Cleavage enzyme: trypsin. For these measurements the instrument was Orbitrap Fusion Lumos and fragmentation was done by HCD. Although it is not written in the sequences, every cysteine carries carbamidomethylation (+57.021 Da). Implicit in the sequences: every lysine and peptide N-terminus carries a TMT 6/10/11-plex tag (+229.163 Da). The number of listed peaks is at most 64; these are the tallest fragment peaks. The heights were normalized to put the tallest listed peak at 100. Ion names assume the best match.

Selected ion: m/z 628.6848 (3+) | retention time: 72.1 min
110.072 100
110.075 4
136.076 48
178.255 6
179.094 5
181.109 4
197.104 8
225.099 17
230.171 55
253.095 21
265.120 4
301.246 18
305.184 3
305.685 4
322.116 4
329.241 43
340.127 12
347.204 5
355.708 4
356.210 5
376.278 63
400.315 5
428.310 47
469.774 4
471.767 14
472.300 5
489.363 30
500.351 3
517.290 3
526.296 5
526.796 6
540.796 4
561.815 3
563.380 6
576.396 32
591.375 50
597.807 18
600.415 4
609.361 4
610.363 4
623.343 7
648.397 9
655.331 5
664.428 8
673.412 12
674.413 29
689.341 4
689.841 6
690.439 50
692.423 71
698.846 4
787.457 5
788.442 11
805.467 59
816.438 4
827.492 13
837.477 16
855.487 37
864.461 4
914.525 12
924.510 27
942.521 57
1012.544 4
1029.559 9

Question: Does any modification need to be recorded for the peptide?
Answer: No.

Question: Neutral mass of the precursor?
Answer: First m/z − 1.00728, then × 3: 1883.033 Da.

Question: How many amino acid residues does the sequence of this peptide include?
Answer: 12 amino acid residues.

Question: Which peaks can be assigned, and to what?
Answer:
y1 +K 376.278
y2 +I 489.363
y3 +S 576.396
y4 +N 690.439
y5 +D 805.467
y6²⁺ +H 471.767
y7 +S 1029.559
b1 +V 329.241
b2 +V 428.310
b3 +Y 591.375
b4 +T 692.423
b5 +Y 855.487
b6 +S 942.521
b8²⁺ +HD 597.807
y4-NH3 673.412
y5-H2O 787.457
y5-NH3 788.442
b4-H2O 674.413
b5-H2O 837.477
b6-H2O 924.510
b10-H2O²⁺ 689.341
a1 301.246
a2 400.315
a3 563.380
a4 664.428
a5 827.492
a6 914.525
int. SH-CO 197.104
int. SH 225.099
int. HD 253.095
int. YT 265.120
int. SHD-H2O 322.116
int. SHD 340.127
immonium H 110.072
immonium Y 136.076
tag ion 230.171
b10-H2O²⁺ isotope 689.841

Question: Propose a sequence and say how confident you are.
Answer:
- VVYTYSHDNSIK (confidence 0.99)